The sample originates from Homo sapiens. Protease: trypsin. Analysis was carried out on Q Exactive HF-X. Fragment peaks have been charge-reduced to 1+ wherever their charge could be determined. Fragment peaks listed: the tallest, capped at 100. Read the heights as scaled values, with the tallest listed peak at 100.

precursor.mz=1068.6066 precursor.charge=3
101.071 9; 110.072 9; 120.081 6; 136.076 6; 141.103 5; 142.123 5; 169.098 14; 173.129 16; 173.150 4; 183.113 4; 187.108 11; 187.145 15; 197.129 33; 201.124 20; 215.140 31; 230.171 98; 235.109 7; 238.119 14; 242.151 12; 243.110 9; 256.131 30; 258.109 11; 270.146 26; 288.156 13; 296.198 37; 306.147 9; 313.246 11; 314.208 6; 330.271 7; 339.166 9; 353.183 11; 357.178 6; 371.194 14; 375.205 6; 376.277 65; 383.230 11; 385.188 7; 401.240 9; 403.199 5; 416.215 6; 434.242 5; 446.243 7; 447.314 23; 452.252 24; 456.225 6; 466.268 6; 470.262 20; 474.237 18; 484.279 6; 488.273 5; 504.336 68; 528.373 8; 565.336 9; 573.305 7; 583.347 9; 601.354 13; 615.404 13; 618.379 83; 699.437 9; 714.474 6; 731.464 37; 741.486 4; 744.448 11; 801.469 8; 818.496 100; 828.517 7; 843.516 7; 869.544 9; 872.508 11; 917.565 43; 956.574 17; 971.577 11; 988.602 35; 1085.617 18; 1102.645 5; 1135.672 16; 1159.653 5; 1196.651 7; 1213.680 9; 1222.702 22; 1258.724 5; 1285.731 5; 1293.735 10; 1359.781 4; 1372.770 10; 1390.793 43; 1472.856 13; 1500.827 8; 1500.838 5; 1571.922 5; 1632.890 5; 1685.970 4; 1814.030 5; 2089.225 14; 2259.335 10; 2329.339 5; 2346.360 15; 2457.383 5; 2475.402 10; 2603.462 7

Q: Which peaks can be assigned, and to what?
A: {"y1 +K[TMT6plex]": 376.277, "y2 +A": 447.314, "y3 +G": 504.336, "y4 +N": 618.379, "y5 +L": 731.464, "y6 +S": 818.496, "y7 +V": 917.565, "y8 +A": 988.602, "y9 +F": 1135.672, "y10 +S": 1222.702, "y11 +A": 1293.735, "y12 +P": 1390.793, "y14 +NQ": 1632.890, "y16 +K[TMT6plex]V": 2089.225, "y18 +GL": 2259.335, "y19 +S": 2346.360, "y20 +E": 2475.402, "y21 +Q": 2603.462, "b2 +LT": 215.140, "b3 +V": 314.208, "b4 +S": 401.240, "b5 +S": 488.273, "b6 +L": 601.354, "b12": 1472.856, "b13 +V": 1571.922, "b14 +N": 1685.970, "b15 +Q": 1814.030, "y6-NH3": 801.469, "y8-NH3": 971.577, "y13-H2O": 1500.838, "y19-NH3": 2329.339, "y20-H2O": 2457.383, "b2-H2O": 197.129, "b3-H2O": 296.198, "b4-H2O": 383.230, "b5-H2O": 470.262, "b6-H2O": 583.347, "a2": 187.145, "int. PA-CO": 141.103, "int. PA": 169.098, "int. TV-CO": 173.129, "int. TV-H2O": 183.113, "int. VS": 187.108, "int. TV": 201.124, "int. SF": 235.109, "int. PAS-H2O": 238.119, "int. LQ": 242.151, "int. NQ": 243.110, "int. PAS": 256.131, "int. QE": 258.109, "int. TVS-H2O": 270.146, "int. TVS": 288.156, "int. ASF": 306.147, "int. LQE-H2O": 353.183, "int. LQE": 371.194, "int. PASF": 403.199, "int. SSLQ": 416.215, "int. PASFA": 474.237, "int. GLK[TMT6plex]": 528.373, "int. PASFAV": 573.305, "int. SGLK[TMT6plex]": 615.404, "int. K[TMT6plex]VNQ": 699.437, "immonium Q": 101.071, "immonium F": 120.081, "intact tag": 230.171}

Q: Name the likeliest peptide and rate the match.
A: LTVSSLQESGLK[TMT6plex]VNQPASFAVSLNGAK[TMT6plex], probability 0.99

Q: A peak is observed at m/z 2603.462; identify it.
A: The annotation at m/z 2603.462 is y21, which stands for the last 21 residues (QESGLKVNQPASFAVSLNGAK), charge 1+.

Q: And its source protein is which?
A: Filamin-A (FLNA, P21333), residues 2335 to 2361.

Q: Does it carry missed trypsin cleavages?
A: The chain stayed uncut after K12, which makes 1.

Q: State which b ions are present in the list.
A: b2, b3, b4, b5, b6, b12, b13, b14 and b15.